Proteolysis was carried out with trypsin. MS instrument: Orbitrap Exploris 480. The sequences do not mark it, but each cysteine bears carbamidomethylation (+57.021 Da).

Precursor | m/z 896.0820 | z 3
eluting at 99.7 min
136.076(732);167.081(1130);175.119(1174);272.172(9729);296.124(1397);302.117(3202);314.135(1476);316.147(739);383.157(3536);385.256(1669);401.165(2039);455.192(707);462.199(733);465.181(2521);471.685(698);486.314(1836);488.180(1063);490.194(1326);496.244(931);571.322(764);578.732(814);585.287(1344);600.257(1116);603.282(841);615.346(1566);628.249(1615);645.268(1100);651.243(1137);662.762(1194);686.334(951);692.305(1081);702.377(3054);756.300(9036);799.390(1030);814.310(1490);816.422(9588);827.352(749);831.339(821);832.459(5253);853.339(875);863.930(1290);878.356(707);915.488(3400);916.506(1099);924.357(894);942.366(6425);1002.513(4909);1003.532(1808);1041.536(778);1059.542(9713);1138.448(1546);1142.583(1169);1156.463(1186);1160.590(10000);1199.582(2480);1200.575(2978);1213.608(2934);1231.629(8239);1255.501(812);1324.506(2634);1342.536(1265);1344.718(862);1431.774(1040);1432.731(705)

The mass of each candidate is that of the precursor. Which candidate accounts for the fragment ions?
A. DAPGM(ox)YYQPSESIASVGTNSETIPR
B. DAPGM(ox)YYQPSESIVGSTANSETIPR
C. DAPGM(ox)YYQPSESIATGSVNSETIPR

C, i.e. DAPGM(ox)YYQPSESIATGSVNSETIPR.

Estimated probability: 98%
Peak assignments:
1160.590	y11
272.172	y2
1059.542	y10
816.422	y7
756.300	internal-PGM(ox)YYQ
1231.629	y12
942.366	b8
1002.513	y9
915.488	y8
302.117	internal-PGM(ox)
702.377	y6
1213.608	y12-H2O
1324.506	b12-H2O
465.181	internal-PGM(ox)Y
401.165	internal-PSES
385.256	y3
615.346	y5
814.310	b7
314.135	internal-PSE
296.124	internal-PSE-H2O
585.287	internal-PSESIA
863.930	y17-H2O(2+)
1342.536	b12
175.119	y1
1142.583	y11-H2O
651.243	b6
488.180	b5
799.390	y7-NH3
924.357	b8-H2O
1344.718	y13
1255.501	b11
1041.536	y10-H2O
136.076	Y immonium
455.192	internal-YYQ